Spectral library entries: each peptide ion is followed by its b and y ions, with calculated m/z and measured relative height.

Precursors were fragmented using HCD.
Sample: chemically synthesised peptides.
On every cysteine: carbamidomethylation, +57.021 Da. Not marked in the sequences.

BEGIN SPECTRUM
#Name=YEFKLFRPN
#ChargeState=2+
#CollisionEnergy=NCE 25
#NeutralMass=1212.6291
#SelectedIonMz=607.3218
* 133.061; 4 (y(1))
* 230.114; 16 (y(2))
* 267.145; 9 (y(4)++)
* 293.113; 51 (b(2))
* 386.215; 13 (y(3))
* 387.735; 12 (y(6)++)
* 440.182; 15 (b(3))
* 461.269; 100 (y(7)++)
* 492.769; 7 (b(7)++)
* 525.790; 16 (y(8)++)
* 533.283; 48 (y(4))
* 541.295; 9 (b(8)++)
* 568.277; 9 (b(4))
* 646.367; 80 (y(5))
* 681.361; 22 (b(5))
* 774.462; 34 (y(6))
* 828.429; 7 (b(6))
* 921.531; 47 (y(7))
* 984.530; 16 (b(7))
END SPECTRUM

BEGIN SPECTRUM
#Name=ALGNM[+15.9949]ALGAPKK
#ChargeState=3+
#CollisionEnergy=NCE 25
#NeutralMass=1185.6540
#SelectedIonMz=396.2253
* 147.113; 9 (y(1))
* 185.128; 34 (b(2))
* 186.634; 2 (y(3)++)
* 242.150; 2 (b(3))
* 250.663; 4 (y(5)++)
* 275.208; 3 (y(2))
* 307.205; 3 (y(6)++)
* 356.193; 3 (b(4))
* 372.261; 33 (y(3))
* 416.241; 16 (y(8)++)
* 443.298; 6 (y(4))
* 473.263; 8 (y(9)++)
* 500.319; 51 (y(5))
* 501.774; 100 (y(10)++)
* 503.228; 12 (b(5))
* 558.316; 13 (y(11)++)
* 574.265; 6 (b(6))
* 613.403; 13 (y(6))
* 684.440; 11 (y(7))
* 831.476; 3 (y(8))
END SPECTRUM

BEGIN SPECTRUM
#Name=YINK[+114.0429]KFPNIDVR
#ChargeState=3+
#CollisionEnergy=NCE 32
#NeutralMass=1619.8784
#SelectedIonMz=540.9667
* 175.119; 14 (y(1))
* 274.187; 35 (y(2))
* 277.155; 14 (b(2))
* 389.214; 20 (y(3))
* 391.198; 3 (b(3))
* 430.735; 2 (y(7)++)
* 454.753; 2 (b(6)++)
* 494.782; 7 (y(8)++)
* 502.298; 16 (y(4))
* 503.279; 9 (b(7)++)
* 615.851; 28 (y(9)++)
* 616.341; 40 (y(5))
* 616.843; 4 (b(9)++)
* 633.336; 8 (b(4))
* 672.873; 77 (y(10)++)
* 713.394; 100 (y(6))
* 729.415; 20 (y(11)++)
* 761.430; 2 (b(5))
* 860.462; 46 (y(7))
* 908.499; 8 (b(6))
* 988.557; 29 (y(8))
END SPECTRUM